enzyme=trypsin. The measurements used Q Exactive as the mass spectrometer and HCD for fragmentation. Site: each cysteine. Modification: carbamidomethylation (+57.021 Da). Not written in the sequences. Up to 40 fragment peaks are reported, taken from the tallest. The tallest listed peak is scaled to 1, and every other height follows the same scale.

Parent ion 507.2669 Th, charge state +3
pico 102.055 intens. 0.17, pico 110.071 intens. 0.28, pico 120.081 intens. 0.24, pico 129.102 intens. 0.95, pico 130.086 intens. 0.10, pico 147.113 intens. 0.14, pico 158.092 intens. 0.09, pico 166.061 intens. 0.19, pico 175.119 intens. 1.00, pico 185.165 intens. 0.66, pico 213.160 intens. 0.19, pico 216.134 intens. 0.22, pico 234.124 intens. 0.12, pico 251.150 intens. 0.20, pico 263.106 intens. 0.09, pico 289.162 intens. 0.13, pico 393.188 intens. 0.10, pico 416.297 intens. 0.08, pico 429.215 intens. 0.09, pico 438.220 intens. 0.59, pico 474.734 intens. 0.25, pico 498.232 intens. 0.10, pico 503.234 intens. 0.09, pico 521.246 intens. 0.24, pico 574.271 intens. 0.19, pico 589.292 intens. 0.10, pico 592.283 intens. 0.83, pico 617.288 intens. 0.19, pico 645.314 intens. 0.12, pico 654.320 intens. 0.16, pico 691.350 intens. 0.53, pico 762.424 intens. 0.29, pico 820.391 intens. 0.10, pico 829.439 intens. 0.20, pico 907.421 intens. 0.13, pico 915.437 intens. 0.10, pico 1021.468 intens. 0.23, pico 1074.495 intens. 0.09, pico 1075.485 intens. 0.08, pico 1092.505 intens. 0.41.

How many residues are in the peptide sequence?
Number of residues: 13.

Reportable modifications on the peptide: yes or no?
Yes. To be listed: dioxidation on W12.

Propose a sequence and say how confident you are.
VLSKANSEVAQW[+31.9898]R - 0.90

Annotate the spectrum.
m/z 175.119: y1
m/z 393.188: y2
m/z 521.246: y3
m/z 592.283: y4
m/z 691.350: y5
m/z 820.391: y6
m/z 907.421: y7
m/z 1021.468: y8
m/z 1092.505: y9
m/z 654.320: y11²⁺
m/z 213.160: b2
m/z 829.439: b8
m/z 158.092: y1-NH3
m/z 503.234: y3-H2O
m/z 574.271: y4-H2O
m/z 1074.495: y9-H2O
m/z 1075.485: y9-NH3
m/z 645.314: y11-H2O²⁺
m/z 185.165: a2
m/z 216.134: internal SK
m/z 102.055: Imm-E

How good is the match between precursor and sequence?
Calculated m/z 507.2670 implies an error of -0.1 ppm.

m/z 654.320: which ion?
Peak m/z 654.320 -> y11²⁺: the last 11 residues (SKANSEVAQWR), charge 2+.

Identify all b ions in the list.
b2 and b8.

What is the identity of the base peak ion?
mz=175.119; ion=y1; description=the last residue (R), charge 1+